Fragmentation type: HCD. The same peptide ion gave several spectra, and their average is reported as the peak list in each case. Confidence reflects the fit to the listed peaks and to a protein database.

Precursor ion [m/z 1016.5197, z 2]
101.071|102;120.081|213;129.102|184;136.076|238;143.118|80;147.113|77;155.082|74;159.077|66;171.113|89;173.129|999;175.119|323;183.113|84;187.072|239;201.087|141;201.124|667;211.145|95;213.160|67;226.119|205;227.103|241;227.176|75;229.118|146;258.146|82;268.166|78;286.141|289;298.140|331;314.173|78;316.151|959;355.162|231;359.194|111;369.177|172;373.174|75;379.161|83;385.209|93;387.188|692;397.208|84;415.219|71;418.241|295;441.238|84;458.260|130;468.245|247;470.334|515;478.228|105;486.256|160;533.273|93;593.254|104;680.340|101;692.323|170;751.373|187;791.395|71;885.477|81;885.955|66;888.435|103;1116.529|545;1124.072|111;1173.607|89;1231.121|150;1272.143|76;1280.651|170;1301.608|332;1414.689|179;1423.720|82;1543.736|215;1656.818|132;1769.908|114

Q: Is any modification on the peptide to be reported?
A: None to report.

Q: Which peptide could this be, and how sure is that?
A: YVLLELGQPMHAFDKDR
P(correct): 0.99

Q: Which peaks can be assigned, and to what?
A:
mz,ion
1116.529,y9
1301.608,y11
175.119,y1
418.241,y3
136.076,imm. Y
1543.736,y13
120.081,imm. F
751.373,y6
1414.689,y12
1656.818,y14
1769.908,y15
888.435,y7
101.071,imm. Q
680.340,y5
533.273,y4

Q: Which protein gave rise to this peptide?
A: Phenylalanine--tRNA ligase beta subunit (pheT, P07395), residues 255 to 271.

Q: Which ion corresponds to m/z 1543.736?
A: You are looking at y13 at m/z 1543.736, which corresponds to the last 13 residues (ELGQPMHAFDKDR), charge 1+.

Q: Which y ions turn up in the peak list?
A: y1, y3, y4, y5, y6, y7, y9, y11, y12, y13, y14 and y15.